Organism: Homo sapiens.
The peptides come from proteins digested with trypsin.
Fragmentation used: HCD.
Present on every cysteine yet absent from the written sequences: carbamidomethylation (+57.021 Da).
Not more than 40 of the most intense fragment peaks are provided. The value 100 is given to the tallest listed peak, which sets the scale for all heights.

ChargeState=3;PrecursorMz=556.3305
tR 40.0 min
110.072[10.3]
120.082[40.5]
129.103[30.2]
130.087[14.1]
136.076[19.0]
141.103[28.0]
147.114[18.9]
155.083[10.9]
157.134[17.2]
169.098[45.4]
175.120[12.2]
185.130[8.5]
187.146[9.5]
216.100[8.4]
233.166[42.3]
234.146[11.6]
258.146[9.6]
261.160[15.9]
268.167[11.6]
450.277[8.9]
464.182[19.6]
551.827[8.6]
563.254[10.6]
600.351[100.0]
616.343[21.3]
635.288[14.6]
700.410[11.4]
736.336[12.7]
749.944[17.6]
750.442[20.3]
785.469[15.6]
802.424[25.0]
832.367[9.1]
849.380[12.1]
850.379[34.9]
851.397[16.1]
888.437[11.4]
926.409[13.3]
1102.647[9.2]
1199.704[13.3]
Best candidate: PAVSLPPKENALFKR
Match confidence: 0.99
Calculated mass: 1665.9566 Da
Precursor mass error: +7.8 ppm
Share of listed intensity explained: 56%
Bond coverage: 6 of 14
Protein's organism: Homo sapiens
Measured neutral mass: 1665.970 Da
What each peak is:
600.351 y10^2
169.098 b2
233.166 internal-LF-CO
120.082 immonium F
141.103 a2
750.442 y13^2 isotope
749.944 y13^2
157.134 internal-AL-CO
261.160 internal-LF
785.469 y14^2
1199.704 y10
175.120 y1
268.167 b3
700.410 y12^2
258.146 internal-KE
1102.647 y9
551.827 y9^2
185.130 internal-AL